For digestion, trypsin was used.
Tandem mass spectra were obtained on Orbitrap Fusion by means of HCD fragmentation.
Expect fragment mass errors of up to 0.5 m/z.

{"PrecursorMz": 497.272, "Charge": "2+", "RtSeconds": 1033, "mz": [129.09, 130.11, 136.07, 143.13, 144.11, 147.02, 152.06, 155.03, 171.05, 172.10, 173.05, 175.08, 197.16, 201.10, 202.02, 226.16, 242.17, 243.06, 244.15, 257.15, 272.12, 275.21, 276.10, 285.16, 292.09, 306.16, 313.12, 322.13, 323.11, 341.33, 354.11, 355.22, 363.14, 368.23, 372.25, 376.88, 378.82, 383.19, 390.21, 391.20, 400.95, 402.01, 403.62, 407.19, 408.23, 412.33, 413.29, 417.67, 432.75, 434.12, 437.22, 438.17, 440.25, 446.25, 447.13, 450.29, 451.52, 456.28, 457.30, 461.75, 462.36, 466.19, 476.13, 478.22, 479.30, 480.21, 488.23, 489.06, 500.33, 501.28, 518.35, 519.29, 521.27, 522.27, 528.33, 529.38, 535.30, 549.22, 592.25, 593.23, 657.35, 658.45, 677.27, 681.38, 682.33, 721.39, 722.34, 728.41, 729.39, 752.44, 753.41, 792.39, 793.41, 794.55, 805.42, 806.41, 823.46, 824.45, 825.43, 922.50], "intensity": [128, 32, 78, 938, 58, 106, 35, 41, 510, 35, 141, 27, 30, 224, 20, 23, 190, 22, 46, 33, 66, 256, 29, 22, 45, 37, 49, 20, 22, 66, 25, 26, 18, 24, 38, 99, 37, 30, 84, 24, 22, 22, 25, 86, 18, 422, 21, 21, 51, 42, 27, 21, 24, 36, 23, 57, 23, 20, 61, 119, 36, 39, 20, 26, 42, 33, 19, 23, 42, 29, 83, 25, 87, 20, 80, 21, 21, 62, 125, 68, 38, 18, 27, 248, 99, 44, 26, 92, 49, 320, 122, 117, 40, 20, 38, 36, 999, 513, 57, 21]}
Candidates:
  AVAAYQDKK (99%)
Modified residues: none
Formula: C44H72N12O14
Explained intensity: 64%
Residues whose order the peaks leave open: none
Peak identities:
129.09  y1-H2O
136.07  immonium Y
143.13  a2
147.02  y1
171.05  b2
242.17  b3
275.21  y2
313.12  b4
372.25  y3-H2O
376.88  y6++
390.21  y3
391.20  y3 isotope
412.33  y7++
461.75  y8++
500.33  y4-H2O
518.35  y4
519.29  y4 isotope
681.38  y5
682.33  y5 isotope
752.44  y6
753.41  y6 isotope
805.42  y7-H2O
823.46  y7
824.45  y7 isotope
922.50  y8